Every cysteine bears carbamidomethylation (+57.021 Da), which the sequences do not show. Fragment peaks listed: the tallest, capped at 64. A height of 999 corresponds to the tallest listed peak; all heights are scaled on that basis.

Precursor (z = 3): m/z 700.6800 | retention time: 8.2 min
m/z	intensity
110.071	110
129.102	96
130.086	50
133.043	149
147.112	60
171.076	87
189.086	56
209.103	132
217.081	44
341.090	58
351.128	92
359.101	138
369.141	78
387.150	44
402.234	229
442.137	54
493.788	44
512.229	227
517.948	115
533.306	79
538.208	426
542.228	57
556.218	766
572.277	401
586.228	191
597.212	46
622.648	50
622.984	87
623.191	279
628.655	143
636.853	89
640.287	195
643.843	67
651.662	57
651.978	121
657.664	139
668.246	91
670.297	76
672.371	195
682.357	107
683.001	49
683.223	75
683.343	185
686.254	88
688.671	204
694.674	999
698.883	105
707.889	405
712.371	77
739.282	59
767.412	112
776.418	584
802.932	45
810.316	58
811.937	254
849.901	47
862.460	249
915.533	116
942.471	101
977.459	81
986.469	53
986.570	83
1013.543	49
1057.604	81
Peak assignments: 147.112 y1, 402.234 y4, 915.533 y8, 986.570 y9, 493.788 y9^2, 1057.604 y10, 636.853 y12^2, 672.371 y13^2, 707.889 y14^2, 776.418 y15^2, 811.937 y16^2, 862.460 y17^2, 942.471 y18^2, 628.655 y18^3, 657.664 y19^3, 217.081 b2, 686.254 b6, 849.901 b16^2, 977.459 b19^2, 129.102 y1-H2O, 130.086 y1-NH3, 698.883 y14-H2O^2, 767.412 y15-H2O^2, 802.932 y16-H2O^2, 359.101 b3-H2O, 668.246 b6-H2O, 739.282 b7-H2O, 810.316 b8-H2O, 189.086 a2, 694.674 precursor-H2O^3, 209.103 internal AH, 110.071 H immonium, 133.043 C(cam) immonium
Sequence: ESCTAHAASQAATQRKPGTK
How sure: firm
Next best: n/a
Chemical formula: C84H142N30O31S | Share of listed intensity explained: 54% | Source protein: G2 and S phase-expressed protein 1 (GTSE1, Q9NYZ3) | Location: 215-234 | Precursor neutral mass: 2099.018 Da | Order taken from the database: S9-Q10, T13-K16, P17-T19

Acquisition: The analysed material came from Homo sapiens. The digest was prepared with trypsin. The fragments were produced by HCD.